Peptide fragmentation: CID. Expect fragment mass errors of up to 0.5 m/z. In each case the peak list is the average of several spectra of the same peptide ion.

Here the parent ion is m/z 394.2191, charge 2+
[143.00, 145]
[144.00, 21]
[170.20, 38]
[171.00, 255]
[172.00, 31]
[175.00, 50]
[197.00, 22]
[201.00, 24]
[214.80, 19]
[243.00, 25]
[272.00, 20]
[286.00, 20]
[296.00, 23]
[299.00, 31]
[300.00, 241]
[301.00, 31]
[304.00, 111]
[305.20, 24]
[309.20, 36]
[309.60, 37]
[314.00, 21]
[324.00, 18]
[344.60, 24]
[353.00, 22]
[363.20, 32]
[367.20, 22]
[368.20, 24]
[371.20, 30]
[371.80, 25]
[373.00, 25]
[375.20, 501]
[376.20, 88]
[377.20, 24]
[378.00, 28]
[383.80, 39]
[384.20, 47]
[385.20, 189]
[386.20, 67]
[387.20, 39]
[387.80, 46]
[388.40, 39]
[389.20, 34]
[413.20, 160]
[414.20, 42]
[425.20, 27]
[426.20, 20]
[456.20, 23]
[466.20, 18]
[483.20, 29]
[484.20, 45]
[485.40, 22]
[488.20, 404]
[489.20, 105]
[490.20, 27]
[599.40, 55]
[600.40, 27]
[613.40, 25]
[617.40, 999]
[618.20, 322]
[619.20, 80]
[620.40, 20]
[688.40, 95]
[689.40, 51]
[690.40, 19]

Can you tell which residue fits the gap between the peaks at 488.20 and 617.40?
The difference is 129.20, which corresponds to glutamate (E), residue mass 129.04.

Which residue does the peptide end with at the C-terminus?
R, arginine.

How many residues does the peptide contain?
7 residues.

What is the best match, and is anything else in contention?
VAEIAER (prob. 99%)

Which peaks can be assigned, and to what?
a2 at 143.00, b2 at 171.00, y1 at 175.00, b3 at 300.00, y2 at 304.00, y3 at 375.20, y3 isotope at 376.20, precursor-H2O^2+ at 385.20, b4 at 413.20, b4 isotope at 414.20, b5-H2O at 466.20, b5 at 484.20, y4 at 488.20, y4 isotope at 489.20, y5 at 617.40, y6 at 688.40, y6 isotope at 689.40

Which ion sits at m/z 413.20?
That peak, m/z 413.20, is b4: the first 4 residues (VAEI), charge 1+.

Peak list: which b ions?
b2, b3, b4 and b5.

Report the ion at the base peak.
The m/z 617.40 peak is y5, meaning the last 5 residues (EIAER), charge 1+.

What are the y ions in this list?
y1, y2, y3, y4, y5 and y6.